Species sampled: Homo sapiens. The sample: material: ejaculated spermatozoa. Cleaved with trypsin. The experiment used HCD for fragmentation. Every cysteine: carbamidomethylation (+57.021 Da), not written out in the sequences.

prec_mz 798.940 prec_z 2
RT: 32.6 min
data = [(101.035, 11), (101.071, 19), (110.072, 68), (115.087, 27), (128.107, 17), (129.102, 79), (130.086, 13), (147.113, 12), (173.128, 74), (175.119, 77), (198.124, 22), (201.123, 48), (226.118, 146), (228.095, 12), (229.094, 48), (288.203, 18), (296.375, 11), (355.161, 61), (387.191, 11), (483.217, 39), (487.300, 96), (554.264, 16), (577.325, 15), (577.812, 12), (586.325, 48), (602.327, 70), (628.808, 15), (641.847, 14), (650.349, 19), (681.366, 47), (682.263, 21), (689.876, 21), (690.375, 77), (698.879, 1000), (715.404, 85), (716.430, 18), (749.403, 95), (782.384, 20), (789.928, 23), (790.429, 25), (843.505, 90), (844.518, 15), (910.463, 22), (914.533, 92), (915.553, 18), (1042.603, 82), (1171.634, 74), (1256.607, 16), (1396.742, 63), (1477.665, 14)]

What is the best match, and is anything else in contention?
1. VTPQEQAKLDAQLR, almost certain

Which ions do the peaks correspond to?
{"175.119": "y1+", "288.203": "y2+", "487.300": "y4+", "602.327": "y5+", "715.404": "y6+", "843.505": "y7+", "914.533": "y8+", "1042.603": "y9+", "1171.634": "y10+", "586.325": "y10++", "650.349": "y11++", "1396.742": "y12+", "698.879": "y12++", "749.403": "y13++", "201.123": "b2+", "577.325": "y10-H2O++", "577.812": "y10-NH3++", "641.847": "y11-NH3++", "689.876": "y12-H2O++", "690.375": "y12-NH3++", "173.128": "a2+", "789.928": "prec-H2O++", "790.429": "prec-NH3++", "198.124": "internal PQ-CO", "226.118": "internal PQ", "355.161": "internal PQE", "483.217": "internal PQEQ", "101.071": "immonium Q"}

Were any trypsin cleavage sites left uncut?
Cleavage was missed after K8, for a total of 1.

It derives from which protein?
Protein SPMIP9 (SPMIP9, Q96LM6), residues 36 to 49.